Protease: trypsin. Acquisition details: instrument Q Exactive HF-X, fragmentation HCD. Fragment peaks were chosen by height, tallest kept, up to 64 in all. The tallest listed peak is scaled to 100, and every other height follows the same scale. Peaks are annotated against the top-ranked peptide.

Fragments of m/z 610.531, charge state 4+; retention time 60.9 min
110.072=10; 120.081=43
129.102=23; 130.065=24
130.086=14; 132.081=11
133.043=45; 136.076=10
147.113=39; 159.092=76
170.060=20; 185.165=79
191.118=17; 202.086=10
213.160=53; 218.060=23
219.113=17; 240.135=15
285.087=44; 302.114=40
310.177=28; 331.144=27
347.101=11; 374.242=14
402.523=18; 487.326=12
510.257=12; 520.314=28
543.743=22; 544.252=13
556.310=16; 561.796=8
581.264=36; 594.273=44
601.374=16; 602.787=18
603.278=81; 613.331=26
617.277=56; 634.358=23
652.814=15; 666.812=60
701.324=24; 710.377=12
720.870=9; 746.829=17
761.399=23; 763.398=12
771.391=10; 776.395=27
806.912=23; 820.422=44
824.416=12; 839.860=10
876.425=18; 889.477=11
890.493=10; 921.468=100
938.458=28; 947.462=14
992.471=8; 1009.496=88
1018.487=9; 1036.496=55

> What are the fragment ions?
b10(2+)	666.812
b9(2+)	617.277
Imm-C(cam)	133.043
Imm-F	120.081
y1	147.113
y6	761.399
y1-H2O	129.102
b8(2+)	543.743
y7	876.425
b11(2+)	746.829
y5	601.374
y3	374.242
y1-NH3	130.086
y8	947.462
y4	487.326
int C(+57.02)AD	347.101
Imm-H	110.072
Imm-Y	136.076
b13(2+)	839.860

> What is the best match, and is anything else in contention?
DKYRHPEC(+57.02)FVC(+57.02)ADC(+57.02)NLNLK (confidence 99%)
Further peaks fit a co-eluting peptide: GC(+57.02)LLYGPPGTGK, 2+, precursor 610.31. Ions: b2 218.060, b3 331.144, y6 556.310, y7 613.331, y8 776.395, y9 889.477